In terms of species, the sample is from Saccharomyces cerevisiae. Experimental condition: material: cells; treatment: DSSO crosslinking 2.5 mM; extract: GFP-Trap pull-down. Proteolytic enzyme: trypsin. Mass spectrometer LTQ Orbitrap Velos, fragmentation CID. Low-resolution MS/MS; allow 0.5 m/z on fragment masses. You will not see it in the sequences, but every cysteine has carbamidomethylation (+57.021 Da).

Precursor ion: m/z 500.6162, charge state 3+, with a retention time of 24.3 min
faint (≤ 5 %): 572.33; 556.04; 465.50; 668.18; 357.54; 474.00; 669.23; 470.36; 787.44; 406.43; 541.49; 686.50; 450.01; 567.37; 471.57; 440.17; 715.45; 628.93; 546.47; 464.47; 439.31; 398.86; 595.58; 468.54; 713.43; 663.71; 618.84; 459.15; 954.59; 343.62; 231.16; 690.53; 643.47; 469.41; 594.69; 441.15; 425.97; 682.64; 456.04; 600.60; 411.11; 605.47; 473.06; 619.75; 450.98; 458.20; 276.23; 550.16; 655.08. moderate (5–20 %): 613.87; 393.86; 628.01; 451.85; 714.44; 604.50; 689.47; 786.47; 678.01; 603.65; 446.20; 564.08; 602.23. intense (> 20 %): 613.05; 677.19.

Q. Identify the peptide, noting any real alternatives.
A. FKNRPAPSVEQVK
Match confidence: 99%
Runners-up: none found

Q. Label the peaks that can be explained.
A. 393.86 (y7++); 406.43 (b7++); 451.85 (y12+++); 546.47 (b4); 556.04 (y10++); 602.23 (y5); 613.05 (y11++); 628.01 (b11++); 643.47 (b5); 677.19 (y12++); 689.47 (y6); 690.53 (y6 13C); 714.44 (b6); 715.45 (b6 13C); 786.47 (y7); 787.44 (y7 13C); 954.59 (y9)

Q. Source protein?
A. Aspartate-semialdehyde dehydrogenase (HOM2, P13663), residues 264 to 276.

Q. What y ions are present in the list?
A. y5, y6, y7, y9, y10, y11 and y12.

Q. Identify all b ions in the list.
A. b4, b5, b6, b7 and b11.

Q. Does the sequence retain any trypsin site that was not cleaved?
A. n = 1; after K2.